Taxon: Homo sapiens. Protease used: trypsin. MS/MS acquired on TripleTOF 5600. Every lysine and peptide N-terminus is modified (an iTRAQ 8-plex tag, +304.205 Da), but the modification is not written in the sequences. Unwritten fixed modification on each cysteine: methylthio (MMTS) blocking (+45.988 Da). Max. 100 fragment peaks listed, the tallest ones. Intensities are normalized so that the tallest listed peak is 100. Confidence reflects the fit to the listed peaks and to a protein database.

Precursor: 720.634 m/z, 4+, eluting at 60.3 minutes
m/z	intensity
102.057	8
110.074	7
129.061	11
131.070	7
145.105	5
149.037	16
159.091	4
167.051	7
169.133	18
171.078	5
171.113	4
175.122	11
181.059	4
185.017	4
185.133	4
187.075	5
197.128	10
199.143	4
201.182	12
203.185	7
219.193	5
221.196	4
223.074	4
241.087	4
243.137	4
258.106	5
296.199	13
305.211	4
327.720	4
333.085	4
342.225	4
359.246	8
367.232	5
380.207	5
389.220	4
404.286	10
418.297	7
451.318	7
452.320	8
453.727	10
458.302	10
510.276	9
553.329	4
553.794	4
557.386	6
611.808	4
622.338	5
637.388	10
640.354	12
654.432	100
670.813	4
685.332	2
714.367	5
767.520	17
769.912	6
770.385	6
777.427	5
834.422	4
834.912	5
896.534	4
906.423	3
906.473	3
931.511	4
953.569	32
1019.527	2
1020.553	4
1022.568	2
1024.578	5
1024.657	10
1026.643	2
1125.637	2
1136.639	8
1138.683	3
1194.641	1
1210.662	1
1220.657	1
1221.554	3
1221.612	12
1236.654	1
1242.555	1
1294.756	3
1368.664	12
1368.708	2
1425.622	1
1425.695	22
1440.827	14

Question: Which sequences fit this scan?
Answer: TFSHELSDFGLESTAGEIPVVAIR, probability 99%

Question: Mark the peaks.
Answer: 102.057 (imm E); 110.074 (imm H); 169.133 (PV-CO internal); 171.113 (GL internal); 175.122 (y1); 197.128 (PV internal); 199.143 (VV internal); 243.137 (EL internal); 296.199 (PVV internal); 305.211 (whole tag); 327.720 (y6++); 359.246 (y3); 380.207 (b4-H2O++); 389.220 (b4++); 453.727 (b5++); 458.302 (y4); 510.276 (b6++); 553.329 (b2); 553.794 (b7++); 557.386 (y5); 622.338 (b3-H2O); 640.354 (b3); 654.432 (y6); 767.520 (y7); 777.427 (b4); 834.422 (b12++); 906.473 (b5); 953.569 (y9); 1019.527 (b6); 1221.612 (b8); 1368.664 (b9); 1425.695 (b10)